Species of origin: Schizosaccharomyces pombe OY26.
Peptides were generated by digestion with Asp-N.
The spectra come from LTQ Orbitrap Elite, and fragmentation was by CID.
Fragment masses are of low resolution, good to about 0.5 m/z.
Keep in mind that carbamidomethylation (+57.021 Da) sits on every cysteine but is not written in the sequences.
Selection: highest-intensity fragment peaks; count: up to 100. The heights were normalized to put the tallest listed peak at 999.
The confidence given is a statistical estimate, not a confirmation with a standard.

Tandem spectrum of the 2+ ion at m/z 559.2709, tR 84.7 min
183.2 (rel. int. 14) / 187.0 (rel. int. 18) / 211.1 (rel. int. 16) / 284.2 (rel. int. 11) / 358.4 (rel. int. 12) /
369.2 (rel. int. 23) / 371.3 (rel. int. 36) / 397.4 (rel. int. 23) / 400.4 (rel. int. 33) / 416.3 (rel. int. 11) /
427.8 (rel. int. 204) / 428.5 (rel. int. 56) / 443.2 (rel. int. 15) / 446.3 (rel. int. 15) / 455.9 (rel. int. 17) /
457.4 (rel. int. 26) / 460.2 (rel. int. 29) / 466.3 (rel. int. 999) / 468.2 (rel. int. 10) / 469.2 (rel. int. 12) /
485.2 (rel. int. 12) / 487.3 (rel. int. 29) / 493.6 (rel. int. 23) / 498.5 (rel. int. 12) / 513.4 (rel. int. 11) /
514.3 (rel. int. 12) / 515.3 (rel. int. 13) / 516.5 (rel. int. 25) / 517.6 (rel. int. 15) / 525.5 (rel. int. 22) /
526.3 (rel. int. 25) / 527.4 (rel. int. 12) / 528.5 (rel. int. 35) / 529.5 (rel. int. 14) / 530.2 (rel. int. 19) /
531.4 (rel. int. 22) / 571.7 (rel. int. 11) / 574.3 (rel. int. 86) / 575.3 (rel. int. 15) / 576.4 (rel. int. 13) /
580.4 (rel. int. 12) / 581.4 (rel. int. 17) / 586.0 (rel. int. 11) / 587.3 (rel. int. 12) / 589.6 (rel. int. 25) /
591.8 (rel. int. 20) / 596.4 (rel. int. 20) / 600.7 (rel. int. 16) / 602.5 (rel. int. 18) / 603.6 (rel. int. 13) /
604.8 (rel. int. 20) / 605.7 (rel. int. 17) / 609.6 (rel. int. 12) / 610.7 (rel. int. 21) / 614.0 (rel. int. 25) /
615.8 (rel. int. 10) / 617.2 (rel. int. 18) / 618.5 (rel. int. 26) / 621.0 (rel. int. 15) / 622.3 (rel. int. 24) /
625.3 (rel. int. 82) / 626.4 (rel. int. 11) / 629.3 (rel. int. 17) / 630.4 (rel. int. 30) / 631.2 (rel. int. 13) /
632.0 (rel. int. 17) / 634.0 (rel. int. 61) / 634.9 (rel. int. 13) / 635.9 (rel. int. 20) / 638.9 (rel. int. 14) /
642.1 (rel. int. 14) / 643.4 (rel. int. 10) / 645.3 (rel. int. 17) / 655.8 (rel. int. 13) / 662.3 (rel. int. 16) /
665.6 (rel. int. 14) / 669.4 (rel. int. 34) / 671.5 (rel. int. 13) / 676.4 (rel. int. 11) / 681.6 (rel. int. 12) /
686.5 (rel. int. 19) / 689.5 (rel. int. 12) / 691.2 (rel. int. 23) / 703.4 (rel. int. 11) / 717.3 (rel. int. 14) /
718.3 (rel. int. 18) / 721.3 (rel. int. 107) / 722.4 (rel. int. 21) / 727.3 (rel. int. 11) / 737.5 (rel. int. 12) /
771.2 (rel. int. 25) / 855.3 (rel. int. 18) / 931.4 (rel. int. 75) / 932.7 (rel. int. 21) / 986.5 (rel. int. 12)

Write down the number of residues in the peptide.
10 amino acid residues.

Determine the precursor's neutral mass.
Subtract 1.00728 from the m/z and multiply the result by 2: 1116.527 Da.

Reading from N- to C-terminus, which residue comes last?
L/I, leucine or isoleucine.

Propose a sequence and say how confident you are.
1. GEPLFSSHML (confidence 99%)

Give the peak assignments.
- a4, 369.2
- b4, 397.4
- y8++, 466.3
- y4, 487.3
- b5-H2O, 526.3
- y5, 574.3
- y5 isotope, 575.3
- y6, 721.3
- y6 isotope, 722.4
- y8, 931.4

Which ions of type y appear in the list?
y4, y5, y6 and y8.

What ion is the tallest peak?
At m/z 466.3: y8++, corresponding to the last 8 residues (PLFSSHML), charge 2+.

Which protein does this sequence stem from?
Fructose-bisphosphate aldolase (fba1, P36580), residues 133 to 142.